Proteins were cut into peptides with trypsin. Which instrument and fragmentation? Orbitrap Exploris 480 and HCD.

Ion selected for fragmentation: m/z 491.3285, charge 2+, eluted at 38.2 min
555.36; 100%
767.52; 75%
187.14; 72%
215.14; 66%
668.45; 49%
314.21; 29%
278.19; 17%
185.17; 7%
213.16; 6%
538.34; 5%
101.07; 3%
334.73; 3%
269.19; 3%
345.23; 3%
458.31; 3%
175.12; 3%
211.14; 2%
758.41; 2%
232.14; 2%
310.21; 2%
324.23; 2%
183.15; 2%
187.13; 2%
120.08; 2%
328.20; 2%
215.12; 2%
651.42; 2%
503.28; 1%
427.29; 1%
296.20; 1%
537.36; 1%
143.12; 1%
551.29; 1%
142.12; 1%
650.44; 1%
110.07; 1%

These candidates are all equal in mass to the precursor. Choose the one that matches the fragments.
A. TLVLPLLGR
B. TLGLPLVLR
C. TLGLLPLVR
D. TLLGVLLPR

Pick A, TLVLPLLGR. Matched b and y ions stand at 12 for A, 3 for B, 3 for C and 3 for D.

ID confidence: 0.99
Assignments: 175.12 y1, 183.15 internal-LP-28, 185.17 internal-LV-28, 187.14 a2, 211.14 internal-LP, 213.16 internal-LV, 215.14 b2, 232.14 y2, 278.19 y5^2, 296.20 b3-18, 310.21 internal-VLP, 314.21 b3, 324.23 internal-LPL, 328.20 y3-17, 334.73 y6^2, 345.23 y3, 427.29 b4, 458.31 y4, 538.34 y5-17, 555.36 y5, 651.42 y6-17, 668.45 y6, 767.52 y7